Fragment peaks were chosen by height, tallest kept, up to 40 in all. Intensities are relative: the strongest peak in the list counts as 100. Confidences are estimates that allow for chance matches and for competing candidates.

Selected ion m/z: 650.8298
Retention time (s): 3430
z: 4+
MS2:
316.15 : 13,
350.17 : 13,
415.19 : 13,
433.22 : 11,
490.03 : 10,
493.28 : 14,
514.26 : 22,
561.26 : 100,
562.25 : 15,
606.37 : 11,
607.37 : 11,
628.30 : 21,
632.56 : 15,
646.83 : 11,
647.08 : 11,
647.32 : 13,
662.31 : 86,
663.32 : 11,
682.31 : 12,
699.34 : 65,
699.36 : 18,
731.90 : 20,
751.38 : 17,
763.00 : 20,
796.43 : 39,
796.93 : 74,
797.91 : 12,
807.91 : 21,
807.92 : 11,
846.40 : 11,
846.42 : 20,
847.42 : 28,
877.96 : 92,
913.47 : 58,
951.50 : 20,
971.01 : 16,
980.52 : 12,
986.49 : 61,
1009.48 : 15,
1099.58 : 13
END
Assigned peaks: 561.26 [y4], 662.31 [y5], 986.49 [y8], 1099.58 [y9], 731.90 [y12^2], 796.43 [y13^2], 877.96 [y14^2], 951.50 [y15^2], 514.26 [b4], 628.30 [b5], 699.34 [b6], 350.17 [b6^2], 846.42 [b7], 1009.48 [b8], 751.38 [b12^2], 807.92 [b13^2], 913.47 [b15^2], 415.19 [y3-NH3], 682.31 [b6-NH3], 493.28 [int. EILH], 796.93 [y13^2 isotope]
Proposed sequence: KEQQNAFYEILHLPNLTEEQR
Chance of being right: 99%
Mods: none; Elemental formula: C115H178N32O37; Theoretical neutral mass: 2599.3031 Da; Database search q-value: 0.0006; Taxon: Staphylococcus aureus; Stretches of unproven order: K1-Q4, I10-H12, P14-N15, E18-R21

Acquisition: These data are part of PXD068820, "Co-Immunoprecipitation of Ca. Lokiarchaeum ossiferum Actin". The sample was prepared from Candidatus Lokiarchaeum ossiferum. The sample: material: formaldehyde-crosslinked cell lysate; treatment: anti-Lokiactin antibody pull-down; extract: immunoprecipitation, on-bead digest. The peptides result from digestion with trypsin. Measurements were performed with timsTOF HT as the instrument.